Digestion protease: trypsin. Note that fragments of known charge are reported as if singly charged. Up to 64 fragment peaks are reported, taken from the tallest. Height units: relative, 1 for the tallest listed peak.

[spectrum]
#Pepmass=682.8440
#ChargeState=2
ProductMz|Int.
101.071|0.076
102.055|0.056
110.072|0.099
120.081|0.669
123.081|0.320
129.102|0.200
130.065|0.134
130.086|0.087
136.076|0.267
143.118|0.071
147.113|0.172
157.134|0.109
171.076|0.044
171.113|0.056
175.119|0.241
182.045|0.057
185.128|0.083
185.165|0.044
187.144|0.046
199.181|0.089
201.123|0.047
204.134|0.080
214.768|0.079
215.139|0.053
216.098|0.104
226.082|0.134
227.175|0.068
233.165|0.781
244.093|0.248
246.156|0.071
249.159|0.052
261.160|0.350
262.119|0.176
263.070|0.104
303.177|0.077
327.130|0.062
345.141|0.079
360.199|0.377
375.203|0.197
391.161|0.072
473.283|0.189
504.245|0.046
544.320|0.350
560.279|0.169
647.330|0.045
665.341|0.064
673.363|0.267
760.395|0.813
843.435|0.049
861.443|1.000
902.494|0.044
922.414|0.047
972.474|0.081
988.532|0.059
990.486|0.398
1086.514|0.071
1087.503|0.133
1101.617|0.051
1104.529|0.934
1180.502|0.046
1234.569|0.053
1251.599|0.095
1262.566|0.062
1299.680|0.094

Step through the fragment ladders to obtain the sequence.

Given a precursor m/z of 682.8440 and a charge of 2+, the neutral mass equals 1363.673 Da.

y ions in order from the C-terminus, measured from water plus a proton (19.018):
y1 175.119: +156.101 = R
y2 246.156: +71.037 = A
y3 303.177: +57.021 = G
y4 360.199: +57.022 = G
y5 473.283: +113.084 = L/I
y6 544.320: +71.037 = A
y7 673.363: +129.043 = E
y8 760.395: +87.032 = S
y9 861.443: +101.048 = T
y10 990.486: +129.043 = E
y11 1104.529: +114.043 = N
y12 1251.599: +147.070 = F
Between the last y ion and the whole peptide (MH+): 113.08 = L/I

The b ions, taken from the N-terminus, build up from a proton (1.007):
b2 261.160: +260.153 = possibly F + L/I (order not shown)
b3 375.203: +114.043 = N
b4 504.245: +129.042 = E

The peptide LFNETSEALGGAR is the match, with a theoretical mass of 1363.673 Da. The steps do not tell L from I, so the letters chosen there are not shown by the ladders.

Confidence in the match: 99%
Marked peaks:
  102.055 immonium E
  120.081 immonium F
  143.118 internal LG-CO
  157.134 internal AL-CO
  171.113 internal LG
  175.119 y(1)
  185.128 internal AL
  216.098 internal NE-CO
  226.082 internal NE-H2O
  233.165 a(2)
  244.093 internal NE
  246.156 y(2)
  261.160 b(2)
  262.119 internal FN
  303.177 y(3)
  327.130 internal NET-H2O
  345.141 internal NET
  360.199 y(4)
  375.203 b(3)
  391.161 internal FNE
  473.283 y(5)
  504.245 b(4)
  544.320 y(6)
  673.363 y(7)
  760.395 y(8)
  843.435 y(9)-H2O
  861.443 y(9)
  972.474 y(10)-H2O
  990.486 y(10)
  1086.514 y(11)-H2O
  1087.503 y(11)-NH3
  1104.529 y(11)
  1234.569 y(12)-NH3
  1251.599 y(12)